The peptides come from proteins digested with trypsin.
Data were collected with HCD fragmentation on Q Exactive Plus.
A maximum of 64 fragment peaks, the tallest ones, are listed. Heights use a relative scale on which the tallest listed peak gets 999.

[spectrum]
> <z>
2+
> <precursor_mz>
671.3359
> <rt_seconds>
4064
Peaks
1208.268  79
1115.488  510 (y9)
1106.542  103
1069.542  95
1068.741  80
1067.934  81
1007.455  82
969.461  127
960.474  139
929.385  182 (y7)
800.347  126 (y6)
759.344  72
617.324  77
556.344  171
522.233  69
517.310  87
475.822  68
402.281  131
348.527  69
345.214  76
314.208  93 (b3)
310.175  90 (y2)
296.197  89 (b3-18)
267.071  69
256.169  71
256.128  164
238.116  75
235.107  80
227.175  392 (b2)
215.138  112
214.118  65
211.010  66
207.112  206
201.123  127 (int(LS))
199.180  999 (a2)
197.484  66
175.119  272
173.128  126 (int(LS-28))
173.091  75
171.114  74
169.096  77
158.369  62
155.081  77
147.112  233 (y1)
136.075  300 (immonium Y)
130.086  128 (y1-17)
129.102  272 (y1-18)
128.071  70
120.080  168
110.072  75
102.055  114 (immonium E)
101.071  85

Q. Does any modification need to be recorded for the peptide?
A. Nope.

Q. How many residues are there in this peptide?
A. Peptide length = 11 residues.

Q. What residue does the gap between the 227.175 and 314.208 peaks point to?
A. Difference 87.033, in line with serine (S) (residue mass 87.032).

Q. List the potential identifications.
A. LLSVETEEMYK 0.99

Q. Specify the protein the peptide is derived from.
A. Large ribosomal subunit protein uL30m (Mp_5g20640, A0AAF6BKG8), residues 61 to 71.